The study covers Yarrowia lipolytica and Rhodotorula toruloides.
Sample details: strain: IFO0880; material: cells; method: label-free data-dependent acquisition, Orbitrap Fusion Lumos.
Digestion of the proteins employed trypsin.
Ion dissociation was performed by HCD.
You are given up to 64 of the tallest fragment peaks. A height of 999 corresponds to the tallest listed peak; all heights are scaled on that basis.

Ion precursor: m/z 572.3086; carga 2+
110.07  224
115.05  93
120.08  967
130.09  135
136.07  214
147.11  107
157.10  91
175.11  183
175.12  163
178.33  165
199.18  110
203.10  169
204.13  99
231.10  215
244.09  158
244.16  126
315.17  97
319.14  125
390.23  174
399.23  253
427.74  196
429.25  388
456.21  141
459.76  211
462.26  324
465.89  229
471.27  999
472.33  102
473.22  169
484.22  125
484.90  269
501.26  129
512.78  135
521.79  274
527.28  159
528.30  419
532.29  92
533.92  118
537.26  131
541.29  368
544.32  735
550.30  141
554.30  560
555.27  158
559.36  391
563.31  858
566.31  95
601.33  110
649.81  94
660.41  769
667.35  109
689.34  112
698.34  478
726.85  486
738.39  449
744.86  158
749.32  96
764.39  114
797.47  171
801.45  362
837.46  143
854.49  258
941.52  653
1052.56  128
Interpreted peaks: 175.12 (y1 +R) | 472.33 (y4 +LAI) | 559.36 (y5 +S) | 660.41 (y6 +T) | 797.47 (y7 +H) | 399.23 (y7^2) | 854.49 (y8 +G) | 427.74 (y8^2) | 941.52 (y9 +S) | 471.27 (y9^2) | 521.79 (y10^2 +T) | 203.10 (b2 +TT) | 484.22 (b5 +SGH) | 390.23 (y7-H2O^2) | 837.46 (y8-NH3) | 462.26 (y9-H2O^2) | 512.78 (y10-H2O^2) | 175.11 (a2) | 563.31 (p-H2O^2) | 110.07 (immonium H)
First choice: TTSGHTSLAIR
ID confidence: very high
Molecular formula: C47H82N16O17; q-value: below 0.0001; Specificity: one end was not made by the enzyme; Order not fixed by the main ion series: L8-I10